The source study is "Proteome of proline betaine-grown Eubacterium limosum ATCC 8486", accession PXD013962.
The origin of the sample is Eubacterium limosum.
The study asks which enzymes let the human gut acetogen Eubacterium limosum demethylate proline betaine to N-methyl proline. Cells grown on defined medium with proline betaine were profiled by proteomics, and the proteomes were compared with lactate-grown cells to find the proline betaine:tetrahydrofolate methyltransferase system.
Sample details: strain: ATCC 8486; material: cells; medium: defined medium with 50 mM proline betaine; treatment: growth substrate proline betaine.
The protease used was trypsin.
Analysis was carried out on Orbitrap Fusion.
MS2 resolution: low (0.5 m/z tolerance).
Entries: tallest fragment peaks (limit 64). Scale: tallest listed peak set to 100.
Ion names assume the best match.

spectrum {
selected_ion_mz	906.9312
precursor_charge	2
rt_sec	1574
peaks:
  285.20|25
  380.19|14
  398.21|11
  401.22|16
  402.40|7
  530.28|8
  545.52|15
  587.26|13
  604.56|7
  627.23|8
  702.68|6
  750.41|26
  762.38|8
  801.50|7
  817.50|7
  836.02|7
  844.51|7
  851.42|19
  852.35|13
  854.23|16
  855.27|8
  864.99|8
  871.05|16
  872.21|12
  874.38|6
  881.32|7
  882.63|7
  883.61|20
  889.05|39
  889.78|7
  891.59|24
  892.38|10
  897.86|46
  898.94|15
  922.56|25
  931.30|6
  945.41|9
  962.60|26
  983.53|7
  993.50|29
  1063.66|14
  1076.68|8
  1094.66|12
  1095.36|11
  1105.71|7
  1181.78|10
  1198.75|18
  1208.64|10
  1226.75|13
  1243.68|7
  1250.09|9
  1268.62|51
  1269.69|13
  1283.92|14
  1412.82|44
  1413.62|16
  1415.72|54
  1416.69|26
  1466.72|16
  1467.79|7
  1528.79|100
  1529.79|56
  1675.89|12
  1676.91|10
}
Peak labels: 401.22 [y3], 530.28 [y4], 587.26 [y5], 750.41 [y6], 851.42 [y7], 922.56 [y8], 993.50 [y9], 1094.66 [y10], 1181.78 [y11], 1268.62 [y12], 1415.72 [y13], 1528.79 [y14], 1675.89 [y15], 285.20 [b2], 398.21 [b3], 545.52 [b4], 891.59 [b8], 962.60 [b9], 1063.66 [b10], 1226.75 [b11], 1412.82 [b13], 1076.68 [y10-H2O], 380.19 [b3-H2O], 874.38 [b8-NH3], 1208.64 [b11-H2O], 897.86 [prec-H2O++], 852.35 [y7 13C], 1269.69 [y12 13C], 1416.69 [y13 13C], 1529.79 [y14 13C], 1676.91 [y15 13C]
Candidate sequences:
- HFIFSSTAATYGEPER, probability 0.99
Modifications: none
Elemental formula: C82H117N21O26
Theoretical neutral mass: 1811.8479 Da
Mass error: -0.0 ppm
Backbone bonds with an ion: 13 of 15